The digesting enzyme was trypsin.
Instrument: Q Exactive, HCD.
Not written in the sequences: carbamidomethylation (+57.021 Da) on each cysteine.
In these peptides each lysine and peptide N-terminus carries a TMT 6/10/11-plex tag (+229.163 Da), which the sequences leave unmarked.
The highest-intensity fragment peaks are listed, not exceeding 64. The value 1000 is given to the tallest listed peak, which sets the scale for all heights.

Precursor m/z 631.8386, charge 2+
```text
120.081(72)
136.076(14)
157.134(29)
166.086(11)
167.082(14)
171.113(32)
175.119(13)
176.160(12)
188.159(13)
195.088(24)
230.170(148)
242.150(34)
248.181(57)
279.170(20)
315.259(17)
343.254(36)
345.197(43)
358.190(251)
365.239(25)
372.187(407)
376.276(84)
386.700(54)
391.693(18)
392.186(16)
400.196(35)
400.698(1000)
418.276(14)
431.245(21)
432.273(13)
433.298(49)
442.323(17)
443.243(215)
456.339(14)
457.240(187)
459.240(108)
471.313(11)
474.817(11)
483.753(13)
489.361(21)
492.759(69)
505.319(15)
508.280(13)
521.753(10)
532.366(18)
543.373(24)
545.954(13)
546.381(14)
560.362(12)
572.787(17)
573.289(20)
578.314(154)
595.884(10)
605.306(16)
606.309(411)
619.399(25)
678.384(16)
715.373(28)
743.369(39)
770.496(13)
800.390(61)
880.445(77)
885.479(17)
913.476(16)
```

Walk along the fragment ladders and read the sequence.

The neutral mass is 1261.663 Da for the 2+ precursor at m/z 631.8386.

b series, N-terminal end first, starting from the mass of a proton (1.007):
b1 345.197: +344.190 = D with the terminal +229.16
b2 459.240: +114.043 = N
b3 606.309: +147.069 = F
b4 743.369: +137.060 = H
b5 800.390: +57.021 = G
b6 913.476: +113.086 = L/I
From the last b ion up to MH+ less water: 331.18 = an open gap

So far the sequence reads DNFHGL[331.18], with masses in place of the unread parts. Mass does not tell L from I, so L stands for either.

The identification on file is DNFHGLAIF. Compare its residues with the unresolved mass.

331.18: AIF, 331.190 by calculation
Calculated mass 1261.666 Da; observed 1261.663 Da.

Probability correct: 99%
Assignments:
166.09 y1 +F
279.17 y2 +I
345.20 b1 +D
459.24 b2 +N
606.31 b3 +F
743.37 b4 +H
372.19 b4++
800.39 b5 +G
400.70 b5++
913.48 b6 +L
457.24 b6++
492.76 b7++ +A
391.69 b5-H2O++
392.19 b5-NH3++
483.75 b7-H2O++
431.25 a2
578.31 a3
715.37 a4
885.48 a6
171.11 GL internal
195.09 HG internal
242.15 GLA internal
120.08 immonium F
230.17 whole tag